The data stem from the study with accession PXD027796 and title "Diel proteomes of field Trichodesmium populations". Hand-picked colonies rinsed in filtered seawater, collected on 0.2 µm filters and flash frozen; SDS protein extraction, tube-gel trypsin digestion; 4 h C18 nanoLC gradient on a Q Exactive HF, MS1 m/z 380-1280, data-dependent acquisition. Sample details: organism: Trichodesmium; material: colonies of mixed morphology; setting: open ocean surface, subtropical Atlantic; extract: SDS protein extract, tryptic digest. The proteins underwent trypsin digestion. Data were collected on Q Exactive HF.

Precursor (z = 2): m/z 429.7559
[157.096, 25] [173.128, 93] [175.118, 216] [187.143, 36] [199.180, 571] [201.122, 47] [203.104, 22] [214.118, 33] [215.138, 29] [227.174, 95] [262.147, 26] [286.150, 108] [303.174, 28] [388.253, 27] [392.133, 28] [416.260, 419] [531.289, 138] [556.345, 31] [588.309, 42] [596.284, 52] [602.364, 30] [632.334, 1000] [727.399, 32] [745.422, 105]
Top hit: LITDIQR (0.99)
Modified residues: none; Formula: C37H67N11O12; Matched intensity: 86%; Precursor neutral mass: 857.497 Da; Stretches of unproven order: none
Fragment ions: y(5) at 632.33; a(2) at 199.18; y(3) at 416.26; y(1) at 175.12; y(4) at 531.29; y(2)-NH3 at 286.15; y(6) at 745.42; b(2) at 227.17; IT-CO internal at 187.14; y(6)-H2O at 727.40; IT internal at 215.14; y(2) at 303.17